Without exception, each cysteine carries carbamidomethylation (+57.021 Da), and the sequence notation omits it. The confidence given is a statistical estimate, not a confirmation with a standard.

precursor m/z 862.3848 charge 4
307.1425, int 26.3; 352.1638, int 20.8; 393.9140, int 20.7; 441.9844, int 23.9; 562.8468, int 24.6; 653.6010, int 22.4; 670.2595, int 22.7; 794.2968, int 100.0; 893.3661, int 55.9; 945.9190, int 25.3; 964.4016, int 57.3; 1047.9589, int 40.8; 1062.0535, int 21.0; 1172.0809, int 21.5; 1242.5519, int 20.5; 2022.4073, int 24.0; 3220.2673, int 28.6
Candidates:
1. FGFSCLGGTDSVKHENEIDLFEAVDENECK [60%]
Assignments:
| m/z | ion |
|---|---|
| 307.14 | y2+ |
| 794.30 | y6+ |
| 893.37 | y7+ |
| 964.40 | y8+ |
| 352.16 | b3+ |

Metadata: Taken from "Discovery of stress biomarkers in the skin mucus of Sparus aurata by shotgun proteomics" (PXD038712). Sample source (organism): Sparus aurata. Recorded for this sample: material: skin mucus; treatment: hypoxia. Digestion enzyme: trypsin. The peptides were measured on Q Exactive.